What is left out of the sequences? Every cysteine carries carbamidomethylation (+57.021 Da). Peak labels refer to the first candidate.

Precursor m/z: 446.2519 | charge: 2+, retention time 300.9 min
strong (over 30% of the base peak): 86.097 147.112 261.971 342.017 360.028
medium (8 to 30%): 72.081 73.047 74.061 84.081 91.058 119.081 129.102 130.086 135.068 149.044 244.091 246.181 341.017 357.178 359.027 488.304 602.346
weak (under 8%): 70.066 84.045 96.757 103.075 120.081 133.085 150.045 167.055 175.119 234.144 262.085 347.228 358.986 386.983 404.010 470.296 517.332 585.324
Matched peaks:
y1 +K: 147.112
y2 +S: 234.144
y3 +I: 347.228
y5 +GI: 517.332
b2 +TC: 262.085
y1-H2O: 129.102
y1-NH3: 130.086
a1: 74.061
imm K-NH3: 84.081
imm L/I: 86.097
Hits:
  TCIGIISK, 98%
Modified residues: only the fixed ones
Formula: C38H70N10O12S
Calculated mass: 890.4895 Da
Precursor mass error: -0.3 ppm
Matched intensity: 28%
Bonds covered: 5 of 7
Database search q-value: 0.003
From protein: Expressed protein (TRIADDRAFT_63551, B3RIK7)
Neutral mass: 890.489 Da
Order not shown by the fragments: T1-C2, G4-I5

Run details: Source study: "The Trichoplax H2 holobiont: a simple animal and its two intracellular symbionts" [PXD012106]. Sample origin: Trichoplax sp. H2. Sample conditions: material: whole animals. The protein sample was treated with trypsin for digestion. The instrument in this experiment was Q Exactive; ions were fragmented by HCD.